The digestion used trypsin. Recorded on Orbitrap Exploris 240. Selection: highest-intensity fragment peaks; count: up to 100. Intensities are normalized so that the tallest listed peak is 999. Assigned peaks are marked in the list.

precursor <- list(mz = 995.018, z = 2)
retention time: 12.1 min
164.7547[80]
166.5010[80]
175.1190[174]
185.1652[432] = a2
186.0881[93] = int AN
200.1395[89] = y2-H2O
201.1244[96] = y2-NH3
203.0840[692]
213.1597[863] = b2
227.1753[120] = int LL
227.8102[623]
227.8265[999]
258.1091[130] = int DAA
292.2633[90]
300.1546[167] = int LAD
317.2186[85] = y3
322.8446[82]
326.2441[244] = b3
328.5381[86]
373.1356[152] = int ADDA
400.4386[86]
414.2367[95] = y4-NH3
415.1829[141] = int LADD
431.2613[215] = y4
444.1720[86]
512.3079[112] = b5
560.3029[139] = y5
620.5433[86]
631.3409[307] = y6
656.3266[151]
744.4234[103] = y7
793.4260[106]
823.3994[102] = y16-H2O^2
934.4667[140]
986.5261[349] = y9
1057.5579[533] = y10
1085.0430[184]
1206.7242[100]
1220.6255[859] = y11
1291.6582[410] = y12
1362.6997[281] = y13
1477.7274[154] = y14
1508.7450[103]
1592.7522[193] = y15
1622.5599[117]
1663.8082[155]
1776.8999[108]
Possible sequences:
* VLLADDAAYANQLAENVAK: confident, 99%
Mods: none | Chemical formula: C87H141N23O30 | Explained intensity: 60% | Backbone bonds with an ion: 14 of 18 | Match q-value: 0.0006 | Neutral mass: 1988.021 Da | Residues the ladder does not order: V1-L2, N11-Q12, V17-K19